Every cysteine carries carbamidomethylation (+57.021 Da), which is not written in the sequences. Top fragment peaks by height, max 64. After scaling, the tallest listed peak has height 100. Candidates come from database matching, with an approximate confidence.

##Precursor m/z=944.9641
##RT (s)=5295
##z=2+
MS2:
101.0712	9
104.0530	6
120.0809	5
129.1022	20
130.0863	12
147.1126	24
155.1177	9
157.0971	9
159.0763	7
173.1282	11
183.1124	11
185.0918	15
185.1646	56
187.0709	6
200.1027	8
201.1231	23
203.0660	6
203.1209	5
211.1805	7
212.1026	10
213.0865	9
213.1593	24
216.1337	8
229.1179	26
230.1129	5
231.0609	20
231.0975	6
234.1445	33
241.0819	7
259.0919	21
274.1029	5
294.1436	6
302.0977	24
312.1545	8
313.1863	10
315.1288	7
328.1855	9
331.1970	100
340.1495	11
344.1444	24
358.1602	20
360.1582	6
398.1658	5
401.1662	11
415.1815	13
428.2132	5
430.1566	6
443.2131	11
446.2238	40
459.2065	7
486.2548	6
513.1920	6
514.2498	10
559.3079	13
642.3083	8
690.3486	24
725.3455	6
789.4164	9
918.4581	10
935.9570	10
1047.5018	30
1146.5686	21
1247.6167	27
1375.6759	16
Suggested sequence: VLDDAQTVEEVMIDPSK
How sure: 99%
Alternative assignments: -
Formula: C80H133N19O31S; Calculated mass: 1887.9136 Da; Error: +0.0 ppm; Bond coverage: 15 of 16; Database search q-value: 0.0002; Protein match: UV excision repair protein RAD23 (bma-rad-23, A0A0K0JSB7); Residues whose order the peaks leave open: V1-L2
Marked peaks: 101.0712 imm(Q); 104.0530 imm(M); 129.1022 y1-H2O; 130.0863 y1-NH3; 147.1126 y1; 157.0971 internal PS-CO; 159.0763 internal DA-CO; 173.1282 internal TV-CO; 183.1124 internal TV-H2O; 185.0918 internal PS; 185.1646 a2; 187.0709 internal DA; 200.1027 internal AQ; 201.1231 internal TV; 203.0660 internal DD-CO; 212.1026 internal QT-H2O; 213.0865 internal DP; 213.1593 b2; 216.1337 y2-H2O; 229.1179 internal LD; 230.1129 internal QT; 231.0609 internal DD; 231.0975 internal EE-CO; 234.1445 y2; 241.0819 internal EE-H2O; 259.0919 internal EE; 302.0977 internal DDA; 313.1863 y3-H2O; 315.1288 internal DAQ; 328.1855 b3; 331.1970 y3; 340.1495 internal VEE-H2O; 344.1444 internal LDD; 358.1602 internal VEE; 360.1582 internal EVM; 415.1815 internal LDDA; 428.2132 y4-H2O; 430.1566 internal DDAQ; 443.2131 b4; 446.2238 y4; 459.2065 internal TVEE; 486.2548 a5; 514.2498 b5; 559.3079 y5; 642.3083 b6; 690.3486 y6; 725.3455 b7-H2O; 789.4164 y7; 918.4581 y8; 935.9570 p-H2O 2+; 1047.5018 y9; 1146.5686 y10; 1247.6167 y11; 1375.6759 y12

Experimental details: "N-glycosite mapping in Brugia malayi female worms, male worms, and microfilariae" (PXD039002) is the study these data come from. Organism(s): Brugia malayi. The sample: material: microfilariae; time: microfilariae; treatment: PNGase F deglycosylation in 18O water; extract: total tryptic peptides (no enrichment). Proteins were digested with trypsin. Instrument used: Q Exactive. Fragmentation used: HCD.